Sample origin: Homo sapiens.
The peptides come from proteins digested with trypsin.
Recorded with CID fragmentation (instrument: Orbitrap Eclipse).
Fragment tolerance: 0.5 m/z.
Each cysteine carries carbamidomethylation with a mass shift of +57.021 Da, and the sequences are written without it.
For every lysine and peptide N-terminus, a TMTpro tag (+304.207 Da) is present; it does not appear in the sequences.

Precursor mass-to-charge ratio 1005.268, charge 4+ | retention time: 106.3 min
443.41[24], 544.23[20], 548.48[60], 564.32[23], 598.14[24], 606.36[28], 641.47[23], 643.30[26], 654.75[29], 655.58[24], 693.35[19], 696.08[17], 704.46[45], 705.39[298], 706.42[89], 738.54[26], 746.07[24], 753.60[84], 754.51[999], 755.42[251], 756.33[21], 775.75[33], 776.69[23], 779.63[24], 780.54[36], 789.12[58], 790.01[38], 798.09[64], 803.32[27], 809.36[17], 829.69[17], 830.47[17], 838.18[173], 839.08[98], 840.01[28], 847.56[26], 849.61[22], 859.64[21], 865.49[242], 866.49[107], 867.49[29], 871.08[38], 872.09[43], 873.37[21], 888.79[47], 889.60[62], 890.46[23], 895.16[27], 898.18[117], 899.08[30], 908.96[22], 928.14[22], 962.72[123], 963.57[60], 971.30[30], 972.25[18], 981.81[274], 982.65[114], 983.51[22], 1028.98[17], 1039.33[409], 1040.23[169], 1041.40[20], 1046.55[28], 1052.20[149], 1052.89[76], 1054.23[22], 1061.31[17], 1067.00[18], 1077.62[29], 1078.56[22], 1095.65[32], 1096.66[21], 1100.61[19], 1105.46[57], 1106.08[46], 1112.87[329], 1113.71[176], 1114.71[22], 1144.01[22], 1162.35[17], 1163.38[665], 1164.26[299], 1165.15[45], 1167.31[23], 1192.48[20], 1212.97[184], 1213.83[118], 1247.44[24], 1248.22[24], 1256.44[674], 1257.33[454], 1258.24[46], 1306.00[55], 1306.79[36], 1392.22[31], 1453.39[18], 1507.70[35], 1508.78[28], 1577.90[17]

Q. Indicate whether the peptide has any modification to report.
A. No modification to report.

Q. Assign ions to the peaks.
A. b3 606.36, b4 705.39, b4 13C 706.42, b11++ 754.51, y19+++ 838.18, b5 865.49, b5 13C 866.49, b14++ 898.18, b6 or b15-H2O++ 962.72, y15++ 1039.33, y25+++ 1052.20, y7 1095.65, y7 13C 1096.66, y16++ 1112.87, y17++ 1163.38, y18++ 1212.97, y19++ 1256.44, b11 1507.70, b11 13C 1508.78

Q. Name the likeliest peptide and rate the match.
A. STLVCPDCGNVSVTFDPFCYLSVPLPISHK
Assignment confidence: high

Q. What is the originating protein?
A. Ubiquitin carboxyl-terminal hydrolase 11 (USP11, P51784), residues 464 to 493.

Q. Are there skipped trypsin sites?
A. The peptide contains none.

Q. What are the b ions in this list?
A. b3, b4, b5, b11 and b14.